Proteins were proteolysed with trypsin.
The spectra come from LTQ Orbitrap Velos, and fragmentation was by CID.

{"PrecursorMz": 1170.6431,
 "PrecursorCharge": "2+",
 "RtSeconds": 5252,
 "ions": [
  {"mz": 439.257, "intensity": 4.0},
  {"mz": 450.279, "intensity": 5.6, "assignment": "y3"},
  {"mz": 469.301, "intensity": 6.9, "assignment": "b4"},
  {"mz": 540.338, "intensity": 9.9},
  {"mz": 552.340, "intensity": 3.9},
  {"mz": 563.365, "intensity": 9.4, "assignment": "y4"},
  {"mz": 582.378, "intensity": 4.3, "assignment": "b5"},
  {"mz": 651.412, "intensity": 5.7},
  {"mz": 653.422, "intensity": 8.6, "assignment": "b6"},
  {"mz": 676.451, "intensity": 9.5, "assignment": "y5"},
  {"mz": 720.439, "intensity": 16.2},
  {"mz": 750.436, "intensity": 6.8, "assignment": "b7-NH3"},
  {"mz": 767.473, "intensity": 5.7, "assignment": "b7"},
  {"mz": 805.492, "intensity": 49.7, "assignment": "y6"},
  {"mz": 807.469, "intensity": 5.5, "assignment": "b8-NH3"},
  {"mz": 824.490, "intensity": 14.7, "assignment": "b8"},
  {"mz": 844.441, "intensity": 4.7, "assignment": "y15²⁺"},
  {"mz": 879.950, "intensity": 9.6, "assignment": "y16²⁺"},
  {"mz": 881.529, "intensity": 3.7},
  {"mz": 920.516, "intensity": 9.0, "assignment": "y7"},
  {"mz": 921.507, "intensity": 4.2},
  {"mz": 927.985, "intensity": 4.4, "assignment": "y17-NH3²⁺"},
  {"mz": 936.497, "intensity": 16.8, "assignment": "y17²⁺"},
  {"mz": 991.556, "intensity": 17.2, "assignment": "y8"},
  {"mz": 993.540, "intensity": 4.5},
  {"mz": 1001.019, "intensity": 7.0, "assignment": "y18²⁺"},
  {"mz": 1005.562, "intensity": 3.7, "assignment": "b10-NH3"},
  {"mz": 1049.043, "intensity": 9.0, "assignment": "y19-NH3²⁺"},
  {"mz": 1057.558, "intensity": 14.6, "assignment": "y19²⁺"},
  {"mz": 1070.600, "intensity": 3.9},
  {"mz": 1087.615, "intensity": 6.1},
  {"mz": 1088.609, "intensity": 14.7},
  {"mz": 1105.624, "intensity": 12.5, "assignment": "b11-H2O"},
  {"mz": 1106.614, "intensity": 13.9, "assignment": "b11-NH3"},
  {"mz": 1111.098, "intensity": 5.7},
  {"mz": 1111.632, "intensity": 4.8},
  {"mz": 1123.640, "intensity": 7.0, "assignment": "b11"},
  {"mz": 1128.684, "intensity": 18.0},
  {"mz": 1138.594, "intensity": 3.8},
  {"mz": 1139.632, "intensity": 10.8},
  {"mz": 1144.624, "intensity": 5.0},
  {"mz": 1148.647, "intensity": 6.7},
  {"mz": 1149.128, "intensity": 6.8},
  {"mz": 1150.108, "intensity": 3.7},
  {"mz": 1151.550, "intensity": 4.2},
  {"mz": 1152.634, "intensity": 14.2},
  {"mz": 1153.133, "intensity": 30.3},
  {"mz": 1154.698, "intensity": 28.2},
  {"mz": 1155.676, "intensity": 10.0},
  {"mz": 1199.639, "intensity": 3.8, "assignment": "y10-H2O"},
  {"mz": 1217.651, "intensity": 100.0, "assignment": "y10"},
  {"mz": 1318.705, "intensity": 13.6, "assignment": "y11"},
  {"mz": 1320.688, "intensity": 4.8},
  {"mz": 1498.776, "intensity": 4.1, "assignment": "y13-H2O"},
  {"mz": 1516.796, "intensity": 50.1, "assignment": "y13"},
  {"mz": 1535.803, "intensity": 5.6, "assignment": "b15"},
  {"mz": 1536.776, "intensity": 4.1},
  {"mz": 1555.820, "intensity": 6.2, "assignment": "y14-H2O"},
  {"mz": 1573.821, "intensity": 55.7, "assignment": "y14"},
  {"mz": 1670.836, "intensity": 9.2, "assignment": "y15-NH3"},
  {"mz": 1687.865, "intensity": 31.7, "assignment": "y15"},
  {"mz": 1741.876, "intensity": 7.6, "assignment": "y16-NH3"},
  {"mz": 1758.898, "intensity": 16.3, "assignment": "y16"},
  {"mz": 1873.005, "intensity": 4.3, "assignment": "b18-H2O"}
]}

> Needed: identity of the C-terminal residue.
It is arginine (R).

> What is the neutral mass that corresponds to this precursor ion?
Mass (neutral) 2339.272 Da, computed as (m/z − 1.00728) × 2.

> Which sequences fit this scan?
IILELANGPTTPEADEILFKR, probability 99%

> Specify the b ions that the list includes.
b4, b5, b6, b7, b8, b11 and b15.

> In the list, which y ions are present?
y3, y4, y5, y6, y7, y8, y10, y11, y13, y14, y15, y16, y17, y18 and y19.

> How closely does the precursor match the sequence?
Calculation gives m/z 1170.6441, hence an error of -0.9 ppm.